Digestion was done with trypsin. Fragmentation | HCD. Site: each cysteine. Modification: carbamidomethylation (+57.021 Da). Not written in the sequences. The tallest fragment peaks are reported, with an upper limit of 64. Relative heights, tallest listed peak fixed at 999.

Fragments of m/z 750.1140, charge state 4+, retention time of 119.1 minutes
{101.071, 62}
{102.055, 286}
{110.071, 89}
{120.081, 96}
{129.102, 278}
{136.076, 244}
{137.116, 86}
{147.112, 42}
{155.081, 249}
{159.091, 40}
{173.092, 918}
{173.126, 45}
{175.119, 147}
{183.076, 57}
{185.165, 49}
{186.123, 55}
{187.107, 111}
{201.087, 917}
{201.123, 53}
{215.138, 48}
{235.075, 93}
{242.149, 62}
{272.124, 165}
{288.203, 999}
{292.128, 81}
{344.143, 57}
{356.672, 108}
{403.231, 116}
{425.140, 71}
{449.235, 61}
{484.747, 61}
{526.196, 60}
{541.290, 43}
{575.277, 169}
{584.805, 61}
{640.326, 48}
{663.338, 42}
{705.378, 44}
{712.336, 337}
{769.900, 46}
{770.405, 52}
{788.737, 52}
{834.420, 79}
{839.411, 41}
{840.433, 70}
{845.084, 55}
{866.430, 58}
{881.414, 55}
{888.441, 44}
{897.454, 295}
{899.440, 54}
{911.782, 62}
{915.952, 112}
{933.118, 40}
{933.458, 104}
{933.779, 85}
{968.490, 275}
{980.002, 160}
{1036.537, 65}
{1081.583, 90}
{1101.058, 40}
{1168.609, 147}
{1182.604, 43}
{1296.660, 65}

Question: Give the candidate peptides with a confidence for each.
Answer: AEAESM[+15.9949]YQIKYEELQSLAGKHGDDLR
Match probability: 0.99

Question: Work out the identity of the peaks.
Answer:
288.203 y2
173.092 a2
201.087 b2
712.336 y6
897.454 y8
102.055 imm. E
968.490 y9
136.076 imm. Y
575.277 y5
272.124 b3
980.002 y17^2+
175.119 y1
1168.609 y11
403.231 y3
915.952 y16^2+
356.672 y6^2+
933.458 y24^3+ isotope
235.075 internal SM[+15.9949]
1081.583 y10
110.071 imm. H
292.128 internal YQ
834.420 y15^2+
425.140 internal HGDD
840.433 y7
1036.537 y18^2+
1296.660 y12
101.071 imm. Q
242.149 internal QI
449.235 y8^2+
584.805 y11^2+
484.747 y9^2+
526.196 internal SM[+15.9949]YQ
866.430 y22^3+
183.076 b2-H2O
344.143 internal DDL
186.123 internal GK
201.123 internal SL
770.405 y14^2+ isotope
640.326 y12-NH3^2+
769.900 y14^2+
705.378 y13^2+
541.290 y10^2+
933.118 y24^3+

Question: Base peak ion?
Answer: m/z 288.203 = y2; the last 2 residues (LR), charge 1+.

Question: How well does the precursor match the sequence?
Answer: Theory gives m/z 750.1119; the error is then +2.8 ppm.